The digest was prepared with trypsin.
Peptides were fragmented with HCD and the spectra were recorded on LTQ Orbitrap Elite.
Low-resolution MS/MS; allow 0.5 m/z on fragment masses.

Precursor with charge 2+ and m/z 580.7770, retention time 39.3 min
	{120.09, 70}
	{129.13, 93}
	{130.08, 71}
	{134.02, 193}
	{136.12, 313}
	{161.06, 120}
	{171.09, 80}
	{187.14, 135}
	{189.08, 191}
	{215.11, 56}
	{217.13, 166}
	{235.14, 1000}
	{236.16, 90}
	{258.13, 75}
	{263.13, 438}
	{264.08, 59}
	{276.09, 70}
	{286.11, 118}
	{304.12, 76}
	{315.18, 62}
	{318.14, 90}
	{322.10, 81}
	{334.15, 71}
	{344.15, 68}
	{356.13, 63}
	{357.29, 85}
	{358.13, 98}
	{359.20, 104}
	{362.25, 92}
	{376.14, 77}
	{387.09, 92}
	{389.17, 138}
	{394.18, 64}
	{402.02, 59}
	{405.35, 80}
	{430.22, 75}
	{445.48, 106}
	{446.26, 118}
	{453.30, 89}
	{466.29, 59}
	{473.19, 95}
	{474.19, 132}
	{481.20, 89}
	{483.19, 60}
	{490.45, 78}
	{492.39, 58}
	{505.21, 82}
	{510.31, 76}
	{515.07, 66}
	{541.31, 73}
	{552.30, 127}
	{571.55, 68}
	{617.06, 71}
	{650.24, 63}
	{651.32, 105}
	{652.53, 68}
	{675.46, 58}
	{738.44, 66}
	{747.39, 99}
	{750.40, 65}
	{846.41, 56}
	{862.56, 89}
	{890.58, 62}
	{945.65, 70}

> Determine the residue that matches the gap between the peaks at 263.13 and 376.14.
The interval measures 113.01 and matches leucine or isoleucine (L/I), residue mass 113.08.

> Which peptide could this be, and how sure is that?
VYLGFASTSTD (secure, 99%)

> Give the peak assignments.
120.09 F immonium; 134.02 y1; 136.12 Y immonium; 217.13 y2-18; 235.14 y2 or a2; 263.13 b2; 304.12 y3-18; 322.10 y3; 358.13 b3-18; 376.14 b3; 510.31 y5; 552.30 a5; 651.32 b6; 738.44 b7

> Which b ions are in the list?
b2, b3, b6 and b7.